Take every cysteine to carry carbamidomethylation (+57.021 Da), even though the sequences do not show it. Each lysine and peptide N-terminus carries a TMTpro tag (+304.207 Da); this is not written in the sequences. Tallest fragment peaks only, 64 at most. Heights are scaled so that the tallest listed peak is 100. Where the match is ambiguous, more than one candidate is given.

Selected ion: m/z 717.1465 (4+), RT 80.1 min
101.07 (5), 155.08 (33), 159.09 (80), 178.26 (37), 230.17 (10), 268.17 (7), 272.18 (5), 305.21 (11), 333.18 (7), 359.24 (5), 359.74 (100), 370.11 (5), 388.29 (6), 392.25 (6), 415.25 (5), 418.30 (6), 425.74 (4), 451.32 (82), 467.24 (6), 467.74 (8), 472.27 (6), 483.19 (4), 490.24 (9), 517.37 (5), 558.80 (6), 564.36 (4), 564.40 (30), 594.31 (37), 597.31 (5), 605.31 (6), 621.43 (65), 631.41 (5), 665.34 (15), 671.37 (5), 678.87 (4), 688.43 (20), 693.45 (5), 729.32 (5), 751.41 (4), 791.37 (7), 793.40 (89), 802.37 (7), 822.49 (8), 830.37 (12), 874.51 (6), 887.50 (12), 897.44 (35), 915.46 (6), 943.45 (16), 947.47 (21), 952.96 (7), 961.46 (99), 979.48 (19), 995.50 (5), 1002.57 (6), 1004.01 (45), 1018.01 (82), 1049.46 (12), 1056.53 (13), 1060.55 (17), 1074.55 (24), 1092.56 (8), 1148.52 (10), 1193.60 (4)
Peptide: SSDAQWLTAEERDQLIPGLK 0.99
Modified residues: only the fixed ones
Calculated monoisotopic mass: 2864.5529 Da
Share of listed intensity explained: 68%
Backbone bonds with an ion: 14 of 19
Protein: Pterin-4-alpha-carbinolamine dehydratase 2 (Pcbd2, Q9CZL5)
Location: 35-54
Taxon: Mus musculus
Neutral mass: 2864.557 Da
Labelled peaks: 451.32: y1; 564.40: y2; 621.43: y3; 359.74: y4++; 887.50: y13++; 392.25: b1; 594.31: b3; 665.34: b4; 793.40: b5; 979.48: b6; 1092.56: b7; 1193.60: b8; 897.44: b13++; 961.46: b14++; 1018.01: b15++; 1074.55: b16++; 155.08: internal PG; 268.17: internal IPG; 101.07: imm(Q); 159.09: imm(W); 305.21: whole tag

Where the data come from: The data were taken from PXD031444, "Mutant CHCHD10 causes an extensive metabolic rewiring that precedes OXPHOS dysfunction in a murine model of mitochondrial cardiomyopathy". Sample: Mus musculus. The protease used was trypsin. Instrument: Orbitrap Fusion Lumos (fragmentation by HCD).